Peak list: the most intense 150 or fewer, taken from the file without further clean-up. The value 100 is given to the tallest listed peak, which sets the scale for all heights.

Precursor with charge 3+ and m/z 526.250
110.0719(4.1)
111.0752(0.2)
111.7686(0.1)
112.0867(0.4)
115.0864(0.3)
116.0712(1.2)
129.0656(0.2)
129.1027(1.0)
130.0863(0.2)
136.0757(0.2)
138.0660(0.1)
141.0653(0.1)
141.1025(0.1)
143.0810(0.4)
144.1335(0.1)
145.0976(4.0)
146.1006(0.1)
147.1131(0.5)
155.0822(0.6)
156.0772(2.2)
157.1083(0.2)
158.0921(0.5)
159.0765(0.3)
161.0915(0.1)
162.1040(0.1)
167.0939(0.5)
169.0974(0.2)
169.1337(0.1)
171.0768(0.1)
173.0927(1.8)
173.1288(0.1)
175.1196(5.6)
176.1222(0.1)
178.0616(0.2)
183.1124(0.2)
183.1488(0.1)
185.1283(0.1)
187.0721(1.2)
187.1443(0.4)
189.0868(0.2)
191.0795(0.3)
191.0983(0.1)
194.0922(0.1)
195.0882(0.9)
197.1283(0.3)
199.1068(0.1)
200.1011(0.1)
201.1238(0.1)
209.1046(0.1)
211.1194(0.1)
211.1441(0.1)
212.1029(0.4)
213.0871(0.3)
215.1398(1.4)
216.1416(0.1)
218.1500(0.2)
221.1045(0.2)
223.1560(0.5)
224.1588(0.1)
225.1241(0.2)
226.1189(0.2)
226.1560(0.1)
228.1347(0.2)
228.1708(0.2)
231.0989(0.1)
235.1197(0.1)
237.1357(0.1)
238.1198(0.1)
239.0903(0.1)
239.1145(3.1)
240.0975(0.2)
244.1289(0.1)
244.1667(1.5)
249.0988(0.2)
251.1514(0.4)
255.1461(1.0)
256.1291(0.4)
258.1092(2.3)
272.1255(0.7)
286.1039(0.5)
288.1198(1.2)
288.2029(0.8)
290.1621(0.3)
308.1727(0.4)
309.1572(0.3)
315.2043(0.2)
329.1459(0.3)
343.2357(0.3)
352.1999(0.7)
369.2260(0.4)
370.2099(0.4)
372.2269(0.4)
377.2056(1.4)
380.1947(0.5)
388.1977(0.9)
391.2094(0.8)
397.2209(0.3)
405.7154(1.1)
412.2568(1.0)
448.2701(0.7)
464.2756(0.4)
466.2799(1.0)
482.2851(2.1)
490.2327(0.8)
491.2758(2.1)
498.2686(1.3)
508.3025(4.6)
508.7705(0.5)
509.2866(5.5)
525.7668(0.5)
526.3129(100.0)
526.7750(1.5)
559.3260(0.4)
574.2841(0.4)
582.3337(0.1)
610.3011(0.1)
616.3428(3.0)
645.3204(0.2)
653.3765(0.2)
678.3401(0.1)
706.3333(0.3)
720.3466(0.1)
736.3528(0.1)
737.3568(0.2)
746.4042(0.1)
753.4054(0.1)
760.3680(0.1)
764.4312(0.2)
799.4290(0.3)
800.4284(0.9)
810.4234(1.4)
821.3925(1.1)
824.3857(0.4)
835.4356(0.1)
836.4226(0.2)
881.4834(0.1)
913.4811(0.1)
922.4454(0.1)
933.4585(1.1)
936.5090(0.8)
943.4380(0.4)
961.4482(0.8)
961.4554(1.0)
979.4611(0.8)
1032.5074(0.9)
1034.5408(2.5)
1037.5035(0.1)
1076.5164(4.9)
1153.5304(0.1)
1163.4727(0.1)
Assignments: y(1) at 116.0712, y(7) at 821.3925, y(8) at 922.4454, y(9) at 979.4611, y(9) 2+ at 490.2327, y(10) at 1076.5164, y(11) 2+ at 574.2841, y(13) 2+ at 645.3204, b(2) at 173.0927, b(3) at 288.1198, y(2)-H2O at 235.1197, y(6)-H2O at 706.3333, y(9)-H2O at 961.4482, b(2)-H2O at 155.0822, a(2) at 145.0976, APG internal at 226.1189, PGT-H2O internal at 238.1198, PGT internal at 256.1291, ADA internal at 258.1092, ADAA internal at 329.1459, Imm-H at 110.0719, Imm-R-NH3 at 112.0867, Imm-H M+1 at 111.0752, a(2) M+1 at 146.1006
Proposed peptide: TADAAAPGTPGREEHP
Probability: 0.90
Chemical formula: C65H101N21O25 | Calculated mass: 1575.7277 Da | Backbone bonds with an ion: 8 of 15 | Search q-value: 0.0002 | Protein's organism: Streptomyces rimosus

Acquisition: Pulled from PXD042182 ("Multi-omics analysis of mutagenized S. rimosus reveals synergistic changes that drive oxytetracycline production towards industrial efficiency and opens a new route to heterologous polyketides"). The sample material stems from Streptomyces rimosus subsp. rimosus. Experimental condition: material: cells. Digestion of the proteins employed trypsin. The experiment used Q Exactive HF as its mass spectrometer. These are deconvoluted peaks, so an ion of higher charge, the precursor included, can appear at its 1+ m/z.